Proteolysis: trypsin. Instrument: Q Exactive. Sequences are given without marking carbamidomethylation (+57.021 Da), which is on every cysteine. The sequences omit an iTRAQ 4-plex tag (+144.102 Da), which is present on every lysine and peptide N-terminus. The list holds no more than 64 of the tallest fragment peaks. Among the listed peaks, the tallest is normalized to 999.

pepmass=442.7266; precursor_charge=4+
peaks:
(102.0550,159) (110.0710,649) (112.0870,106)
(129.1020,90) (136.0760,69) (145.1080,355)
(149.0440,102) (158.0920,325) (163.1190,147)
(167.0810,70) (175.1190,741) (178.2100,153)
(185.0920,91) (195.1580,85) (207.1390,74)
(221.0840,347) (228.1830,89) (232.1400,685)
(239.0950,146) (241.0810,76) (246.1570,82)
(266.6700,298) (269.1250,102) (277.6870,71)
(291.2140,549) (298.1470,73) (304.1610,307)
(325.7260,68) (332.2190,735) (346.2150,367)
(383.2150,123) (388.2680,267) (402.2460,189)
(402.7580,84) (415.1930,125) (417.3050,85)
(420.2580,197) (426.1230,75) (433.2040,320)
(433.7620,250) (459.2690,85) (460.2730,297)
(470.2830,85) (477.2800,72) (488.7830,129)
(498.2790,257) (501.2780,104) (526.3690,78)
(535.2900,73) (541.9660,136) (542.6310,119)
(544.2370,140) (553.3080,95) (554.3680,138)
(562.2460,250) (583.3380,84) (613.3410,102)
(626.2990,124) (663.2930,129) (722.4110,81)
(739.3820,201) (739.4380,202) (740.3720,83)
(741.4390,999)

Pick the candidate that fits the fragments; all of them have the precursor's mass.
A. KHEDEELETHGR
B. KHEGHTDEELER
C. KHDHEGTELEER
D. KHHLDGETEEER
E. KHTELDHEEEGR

D fits best.

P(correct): 99%
Ions assigned:
y1 175.1190
imm. H 110.0710
b3(2+) 346.2150
cleaved tag 145.1080
y1-NH3 158.0920
y3 433.2040
y2 304.1610
b5(2+) 460.2730
y4 562.2460
imm. E 102.0550
y4-H2O 544.2370
b2 554.3680
y5 663.2930
b6(2+) 488.7830
y3-H2O 415.1930
imm. R-NH3 112.0870
b7(2+) 553.3080
b1 417.3050
b4(2+) 402.7580
a2 526.3690
b2(2+) 277.6870